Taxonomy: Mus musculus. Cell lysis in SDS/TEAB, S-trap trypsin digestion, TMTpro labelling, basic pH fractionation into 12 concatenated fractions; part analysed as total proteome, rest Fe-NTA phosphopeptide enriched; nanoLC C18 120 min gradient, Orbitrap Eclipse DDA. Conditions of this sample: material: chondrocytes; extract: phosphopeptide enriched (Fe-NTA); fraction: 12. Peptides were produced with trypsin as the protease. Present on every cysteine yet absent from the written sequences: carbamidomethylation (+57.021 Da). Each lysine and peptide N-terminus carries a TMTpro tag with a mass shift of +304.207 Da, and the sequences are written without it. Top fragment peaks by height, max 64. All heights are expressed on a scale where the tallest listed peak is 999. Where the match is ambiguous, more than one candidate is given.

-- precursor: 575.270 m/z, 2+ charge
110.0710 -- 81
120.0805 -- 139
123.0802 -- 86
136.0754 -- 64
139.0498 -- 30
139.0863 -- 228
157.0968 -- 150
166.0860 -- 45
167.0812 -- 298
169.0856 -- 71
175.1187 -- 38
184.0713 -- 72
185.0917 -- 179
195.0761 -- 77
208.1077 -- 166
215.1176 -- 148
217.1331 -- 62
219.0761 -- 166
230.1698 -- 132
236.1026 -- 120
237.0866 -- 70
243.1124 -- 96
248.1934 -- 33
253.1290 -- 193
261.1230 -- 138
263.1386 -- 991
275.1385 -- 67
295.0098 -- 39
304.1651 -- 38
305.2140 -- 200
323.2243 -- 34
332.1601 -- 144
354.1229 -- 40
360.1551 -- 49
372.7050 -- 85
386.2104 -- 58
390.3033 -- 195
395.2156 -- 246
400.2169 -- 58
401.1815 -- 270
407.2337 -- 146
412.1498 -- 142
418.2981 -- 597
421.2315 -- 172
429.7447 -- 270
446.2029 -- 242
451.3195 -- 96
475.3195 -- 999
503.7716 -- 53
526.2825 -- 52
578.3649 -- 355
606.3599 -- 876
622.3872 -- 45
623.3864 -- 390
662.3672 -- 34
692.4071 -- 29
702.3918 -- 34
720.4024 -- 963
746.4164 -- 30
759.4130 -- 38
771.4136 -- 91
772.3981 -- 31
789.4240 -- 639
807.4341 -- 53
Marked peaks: 166.0860 y1+ | 263.1386 y2+ | 418.2981 b1+ | 475.3195 b2+ | 606.3599 b3+ | 720.4024 b4+ | 332.1601 y3-H3PO4+ | 446.2029 y4-H3PO4+ | 702.3918 b4-H2O+ | 789.4240 b5-H3PO4+ | 390.3033 a1+ | 578.3649 a3+ | 692.4071 a4+ | 526.2825 precursor-H3PO4++ | 120.0805 immonium F | 305.2140 cleaved tag
Proposed peptides:
- LGMNS(ph)PF 99%
Modified residues: phosphorylation on S5
Elemental formula: C42[13C]7H78N9[15N]2O16PS
Backbone bonds with an ion: 6 of 6
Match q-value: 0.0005
Source protein: Transmembrane protein 94 (Tmem94, Q7TSH8)
Taxon: Mus musculus
Order not shown by the fragments: none